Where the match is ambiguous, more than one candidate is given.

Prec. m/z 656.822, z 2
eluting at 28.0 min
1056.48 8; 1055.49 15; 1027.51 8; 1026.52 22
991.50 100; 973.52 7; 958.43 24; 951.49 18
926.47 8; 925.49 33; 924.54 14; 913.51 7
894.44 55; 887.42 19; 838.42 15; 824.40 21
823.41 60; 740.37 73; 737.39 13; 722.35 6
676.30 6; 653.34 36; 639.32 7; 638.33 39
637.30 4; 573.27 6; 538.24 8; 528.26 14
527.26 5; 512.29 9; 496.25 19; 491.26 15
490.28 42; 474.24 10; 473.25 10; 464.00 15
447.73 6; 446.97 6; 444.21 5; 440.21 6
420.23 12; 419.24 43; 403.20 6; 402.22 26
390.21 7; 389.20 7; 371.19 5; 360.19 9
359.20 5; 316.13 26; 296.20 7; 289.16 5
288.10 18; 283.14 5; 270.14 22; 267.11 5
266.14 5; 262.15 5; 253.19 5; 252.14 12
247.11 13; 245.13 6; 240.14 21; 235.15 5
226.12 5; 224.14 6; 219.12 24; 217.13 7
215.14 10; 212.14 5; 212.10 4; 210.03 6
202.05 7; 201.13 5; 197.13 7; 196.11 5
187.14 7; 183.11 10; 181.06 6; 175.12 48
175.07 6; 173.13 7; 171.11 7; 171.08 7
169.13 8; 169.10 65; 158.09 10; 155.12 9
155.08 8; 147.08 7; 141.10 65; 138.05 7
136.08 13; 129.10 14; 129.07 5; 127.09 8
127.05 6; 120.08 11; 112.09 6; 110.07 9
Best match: GSIPAM[Oxidation]SYAPFR
Certainty: 0.99
Chemical formula: C59H89N15O17S; Calculated mass: 1311.6282 Da; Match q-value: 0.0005; Protein match: Ras/Rap GTPase-activating protein SynGAP (Syngap1, F6SEU4); Taxon: Mus musculus; Order not shown by the fragments: G1-I3, P10-F11
What each peak is:
175.12 → y1
419.24 → y3
490.28 → y4
653.34 → y5
740.37 → y6
887.42 → y7
444.21 → y7²⁺
958.43 → y8
1055.49 → y9
528.26 → y9²⁺
573.27 → b6
158.09 → y1-NH3
402.22 → y3-NH3
473.25 → y4-NH3
722.35 → y6-H2O
823.41 → y7-CH4SO
894.44 → y8-CH4SO
991.50 → y9-CH4SO
496.25 → y9-CH4SO²⁺
127.05 → b2-H2O
240.14 → b3-H2O
316.13 → int(PAM[Oxidation])
112.09 → imm R-NH3
120.08 → imm F
136.08 → imm Y
420.23 → y3 iso1
824.40 → y7-CH4SO iso1
1056.48 → y9 iso1

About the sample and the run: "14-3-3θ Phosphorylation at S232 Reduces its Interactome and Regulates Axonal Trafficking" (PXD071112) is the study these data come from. Species sampled: Mus musculus. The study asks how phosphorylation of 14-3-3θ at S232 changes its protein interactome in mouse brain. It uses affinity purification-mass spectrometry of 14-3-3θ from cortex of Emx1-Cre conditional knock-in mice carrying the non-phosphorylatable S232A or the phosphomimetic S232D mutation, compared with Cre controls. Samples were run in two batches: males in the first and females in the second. Sample conditions: material: cerebral cortex; genotype: 14-3-3θ S232A knock-in; sex: male; time: 3 months of age; extract: anti-14-3-3θ immunoprecipitation. The digest was prepared with trypsin. The fragmentation method was HCD, and the measurements were made on LTQ Orbitrap Velos.